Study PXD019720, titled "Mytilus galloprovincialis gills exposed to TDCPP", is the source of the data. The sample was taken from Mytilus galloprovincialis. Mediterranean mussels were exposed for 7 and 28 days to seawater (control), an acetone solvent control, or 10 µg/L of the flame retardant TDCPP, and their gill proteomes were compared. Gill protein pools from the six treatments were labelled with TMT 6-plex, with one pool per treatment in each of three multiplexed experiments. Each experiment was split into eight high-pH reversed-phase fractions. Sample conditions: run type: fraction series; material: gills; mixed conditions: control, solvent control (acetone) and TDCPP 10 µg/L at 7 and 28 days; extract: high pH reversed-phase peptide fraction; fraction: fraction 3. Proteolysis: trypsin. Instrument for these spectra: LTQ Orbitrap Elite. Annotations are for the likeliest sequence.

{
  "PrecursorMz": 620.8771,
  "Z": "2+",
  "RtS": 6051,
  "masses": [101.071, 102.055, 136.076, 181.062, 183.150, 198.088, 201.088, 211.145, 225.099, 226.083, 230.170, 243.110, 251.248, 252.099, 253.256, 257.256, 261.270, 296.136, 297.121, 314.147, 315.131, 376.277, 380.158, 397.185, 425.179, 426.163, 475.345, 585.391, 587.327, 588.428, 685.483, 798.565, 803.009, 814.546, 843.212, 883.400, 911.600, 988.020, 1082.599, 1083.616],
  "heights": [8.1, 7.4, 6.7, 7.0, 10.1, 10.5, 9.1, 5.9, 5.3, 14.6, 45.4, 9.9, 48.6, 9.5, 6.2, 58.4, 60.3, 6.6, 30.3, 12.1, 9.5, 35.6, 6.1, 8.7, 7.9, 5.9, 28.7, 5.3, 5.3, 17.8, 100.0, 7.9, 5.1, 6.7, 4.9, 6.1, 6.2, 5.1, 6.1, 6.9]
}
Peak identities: 376.277 (y1 +K(tmt)), 475.345 (y2 +V), 588.428 (y3 +L), 685.483 (y4 +P), 798.565 (y5 +L), 243.110 (b2 +QN), 314.147 (b3 +A), 225.099 (b2-18), 226.083 (b2-17), 296.136 (b3-18), 297.121 (b3-17), 425.179 (b4-18), 426.163 (b4-17), 101.071 (a1), 183.150 (int(LP-28)), 201.088 (int(AE)), 211.145 (int(LP)), 315.131 (int(NAE)), 102.055 (imm. E), 230.170 (intact tag)
Assignment: QNAELPLVK(tmt) 0.99
Modifications: a TMT 6/10/11-plex tag on K9
Molecular formula: C53[13C]4H98N13[15N]O16
Monoisotopic mass: 1239.7390 Da
Precursor mass error: +0.5 ppm
Share of listed intensity explained: 57%
Bond coverage: 7 of 8
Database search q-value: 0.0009
From protein: Elongation factor 1 alpha-like protein (MGAL_10B005980, A0A8B6H473)
Residues: 575-583
Order not shown by the fragments: Q1-N2